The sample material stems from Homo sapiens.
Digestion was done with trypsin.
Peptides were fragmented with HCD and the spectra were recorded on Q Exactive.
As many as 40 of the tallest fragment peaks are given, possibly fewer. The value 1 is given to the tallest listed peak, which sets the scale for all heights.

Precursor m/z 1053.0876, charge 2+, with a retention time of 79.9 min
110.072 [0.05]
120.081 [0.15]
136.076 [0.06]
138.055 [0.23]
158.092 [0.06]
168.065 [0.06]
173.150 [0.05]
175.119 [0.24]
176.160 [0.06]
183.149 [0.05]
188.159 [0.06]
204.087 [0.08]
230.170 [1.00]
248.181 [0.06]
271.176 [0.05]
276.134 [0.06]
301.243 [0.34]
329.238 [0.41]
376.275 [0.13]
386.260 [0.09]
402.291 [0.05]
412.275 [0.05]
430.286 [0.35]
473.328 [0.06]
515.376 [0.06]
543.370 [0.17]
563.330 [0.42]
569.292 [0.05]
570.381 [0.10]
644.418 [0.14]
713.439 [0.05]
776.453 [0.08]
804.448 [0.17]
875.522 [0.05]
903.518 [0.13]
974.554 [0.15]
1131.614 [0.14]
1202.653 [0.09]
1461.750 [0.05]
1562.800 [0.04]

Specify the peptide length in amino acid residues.
The peptide is 17 residues long.

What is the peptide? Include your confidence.
1. [TMT6plex]-VTLTC[Carbamidomethyl]VAPLSGVDFQLR (confidence 0.99)

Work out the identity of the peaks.
m/z 120.08: immonium F
m/z 158.09: y1-NH3
m/z 175.12: y1
m/z 230.17: whole tag
m/z 271.18: y2-NH3
m/z 276.13: internal FQ
m/z 301.24: a1
m/z 329.24: b1
m/z 402.29: a2
m/z 412.28: b2-H2O
m/z 430.29: b2
m/z 515.38: a3
m/z 543.37: b3
m/z 563.33: y4
m/z 569.29: internal PLSGVD
m/z 644.42: b4
m/z 776.45: a5
m/z 804.45: b5
m/z 875.52: a6
m/z 903.52: b6
m/z 974.55: b7
m/z 1131.61: y10
m/z 1202.65: y11
m/z 1461.75: y13
m/z 1562.80: y14

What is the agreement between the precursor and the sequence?
The theoretical m/z is 1053.0850, which gives an error of +2.5 ppm.

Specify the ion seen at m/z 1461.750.
m/z 1461.750: y13, the last 13 residues (CVAPLSGVDFQLR), charge 1+.

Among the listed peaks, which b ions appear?
b1, b2, b3, b4, b5, b6 and b7.

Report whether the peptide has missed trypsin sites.
Zero.